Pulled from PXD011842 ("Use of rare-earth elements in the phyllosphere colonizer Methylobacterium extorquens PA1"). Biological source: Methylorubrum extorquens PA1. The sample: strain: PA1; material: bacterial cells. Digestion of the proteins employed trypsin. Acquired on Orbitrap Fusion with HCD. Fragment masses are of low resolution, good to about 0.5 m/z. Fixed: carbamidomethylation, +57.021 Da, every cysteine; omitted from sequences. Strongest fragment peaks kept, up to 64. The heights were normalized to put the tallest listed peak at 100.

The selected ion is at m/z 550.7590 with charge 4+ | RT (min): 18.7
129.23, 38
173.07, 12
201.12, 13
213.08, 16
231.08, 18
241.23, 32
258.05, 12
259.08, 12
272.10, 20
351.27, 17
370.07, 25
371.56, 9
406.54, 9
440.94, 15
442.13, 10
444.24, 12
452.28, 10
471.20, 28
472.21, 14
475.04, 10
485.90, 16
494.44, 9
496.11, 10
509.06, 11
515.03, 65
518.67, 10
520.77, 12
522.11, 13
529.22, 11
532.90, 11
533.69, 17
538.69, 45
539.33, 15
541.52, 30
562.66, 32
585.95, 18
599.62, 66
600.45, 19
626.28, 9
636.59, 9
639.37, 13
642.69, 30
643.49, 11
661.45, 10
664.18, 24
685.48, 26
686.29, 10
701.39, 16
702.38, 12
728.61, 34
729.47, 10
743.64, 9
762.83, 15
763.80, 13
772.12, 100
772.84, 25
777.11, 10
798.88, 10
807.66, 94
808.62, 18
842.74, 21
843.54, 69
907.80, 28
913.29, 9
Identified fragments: y4 = 471.20, y6 = 701.39, y11 2+ = 585.95, y12 2+ = 664.18, y13 2+ = 728.61, y14 2+ = 772.12, y14 3+ = 515.03, y15 2+ = 807.66, y15 3+ = 538.69, y16 3+ = 562.66, y17 2+ = 907.80, b3 = 258.05, b2 or y1-H2O = 129.23
Ranked matches: {"GAEEEAASERPGGEETEARPK": 0.99}
Calculated mass: 2199.0040 Da | Precursor mass error: +1.3 ppm | Intensity explained: 39% | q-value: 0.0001 | Protein: ATP-dependent Clp protease ATP-binding subunit ClpA (clpA, A0A1S1P5W2) | Observed mass: 2199.007 Da | Residues whose order the peaks leave open: G1-E3, P11-E15, T16-E17, A18-K21